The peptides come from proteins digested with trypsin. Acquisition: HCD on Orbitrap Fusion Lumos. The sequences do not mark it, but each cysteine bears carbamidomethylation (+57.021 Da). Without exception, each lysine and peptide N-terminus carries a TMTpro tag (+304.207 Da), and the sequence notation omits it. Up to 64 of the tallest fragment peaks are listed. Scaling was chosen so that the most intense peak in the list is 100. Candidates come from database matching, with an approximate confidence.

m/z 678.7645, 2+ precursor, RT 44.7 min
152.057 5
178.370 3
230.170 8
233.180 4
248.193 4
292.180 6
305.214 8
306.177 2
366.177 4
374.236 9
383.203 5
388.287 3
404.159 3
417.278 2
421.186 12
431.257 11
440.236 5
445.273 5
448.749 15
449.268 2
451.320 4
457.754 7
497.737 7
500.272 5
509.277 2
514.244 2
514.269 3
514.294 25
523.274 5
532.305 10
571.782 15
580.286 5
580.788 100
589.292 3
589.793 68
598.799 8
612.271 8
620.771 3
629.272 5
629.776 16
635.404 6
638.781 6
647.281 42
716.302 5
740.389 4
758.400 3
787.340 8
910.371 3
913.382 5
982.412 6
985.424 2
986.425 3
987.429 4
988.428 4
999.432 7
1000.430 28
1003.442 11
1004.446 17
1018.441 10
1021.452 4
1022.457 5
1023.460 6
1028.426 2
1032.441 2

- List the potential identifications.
  S(ph)AS(ph)PERMD
Match confidence: confident
Close rivals: -

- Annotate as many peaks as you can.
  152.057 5 ?
178.370 3 ?
230.170 8 ?
233.180 4 ?
248.193 4 ?
292.180 6 ?
305.214 8 whole tag
306.177 2 ?
366.177 4 ?
374.236 9 ?
383.203 5 ?
388.287 3 ?
404.159 3 y3-NH3+
417.278 2 ?
421.186 12 y3+
431.257 11 ?
440.236 5 ?
445.273 5 b2-H3PO4+
448.749 15 ?
449.268 2 ?
451.320 4 ?
457.754 7 ?
497.737 7 b6-H3PO4++
500.272 5 ?
509.277 2 ?
514.244 2 ?
514.269 3 ?
514.294 25 ?
523.274 5 ?
532.305 10 ?
571.782 15 ?
580.286 5 ?
580.788 100 ?
589.292 3 ?
589.793 68 ?
598.799 8 ?
612.271 8 b3-H3PO4+
620.771 3 ?
629.272 5 y5-H2O+
629.776 16 parent-H3PO4++
635.404 6 ?
638.781 6 ?
647.281 42 y5+
716.302 5 y6-H3PO4+
740.389 4 ?
758.400 3 ?
787.340 8 y7-H3PO4+
910.371 3 ?
913.382 5 ?
982.412 6 ?
985.424 2 ?
986.425 3 ?
987.429 4 ?
988.428 4 ?
999.432 7 ?
1000.430 28 ?
1003.442 11 ?
1004.446 17 ?
1018.441 10 ?
1021.452 4 ?
1022.457 5 ?
1023.460 6 ?
1028.426 2 ?
1032.441 2 ?

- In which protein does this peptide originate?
  Serine/arginine-rich splicing factor 7 (Srsf7, Q8BL97), residues 260 to 267.

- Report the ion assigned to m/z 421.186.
  It is y3+ at m/z 421.186: the last 3 residues (RMD), charge 1+.

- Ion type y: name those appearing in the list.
  y3 and y5.